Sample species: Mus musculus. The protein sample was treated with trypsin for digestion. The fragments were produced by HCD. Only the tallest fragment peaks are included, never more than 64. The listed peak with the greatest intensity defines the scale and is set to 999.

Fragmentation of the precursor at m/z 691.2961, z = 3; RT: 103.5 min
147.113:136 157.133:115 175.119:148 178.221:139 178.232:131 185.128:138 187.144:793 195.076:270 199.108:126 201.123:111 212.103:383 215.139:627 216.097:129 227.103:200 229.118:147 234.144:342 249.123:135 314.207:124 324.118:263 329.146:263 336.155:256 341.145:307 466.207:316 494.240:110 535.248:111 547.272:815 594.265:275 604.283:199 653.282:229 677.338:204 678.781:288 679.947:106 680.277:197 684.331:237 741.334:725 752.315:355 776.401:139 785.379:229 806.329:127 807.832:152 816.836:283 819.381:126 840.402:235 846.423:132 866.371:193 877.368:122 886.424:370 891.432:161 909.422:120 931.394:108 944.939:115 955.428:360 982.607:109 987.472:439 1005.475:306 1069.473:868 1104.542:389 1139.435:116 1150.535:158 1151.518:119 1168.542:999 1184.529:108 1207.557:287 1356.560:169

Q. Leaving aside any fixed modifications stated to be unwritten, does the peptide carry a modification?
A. Reportable modification: yes; methylthio (MMTS) blocking on C7.

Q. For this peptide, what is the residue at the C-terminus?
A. Lysine, i.e. K.

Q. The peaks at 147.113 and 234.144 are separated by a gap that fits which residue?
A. The residue matching the gap of 87.031 is serine (S), residue mass 87.032.

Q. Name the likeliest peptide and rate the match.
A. NPEVEFC(+45.99)GYTTTHPSESK - 99%

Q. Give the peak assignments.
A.
147.113	y1
195.076	b2-NH3
212.103	b2
234.144	y2
324.118	b3-NH3
341.145	b3
494.240	y9++
547.272	y5
604.283	y11++
653.282	y17+++
678.781	y12++
684.331	y6
752.315	y13++
785.379	y7
807.832	y14-H2O++
816.836	y14++
866.371	y15++
886.424	y8
987.472	y9
1150.535	y10
1207.557	y11
1356.560	y12
Probable co-eluting peptide: TIVNDVFQGSM(+15.99)R (2+), giving y1 175.119, b2 215.139, b3 314.207, y4 466.207, y5 594.265, y6 741.334, y7 840.402, y8 955.428, y9 1069.473, y10 1168.542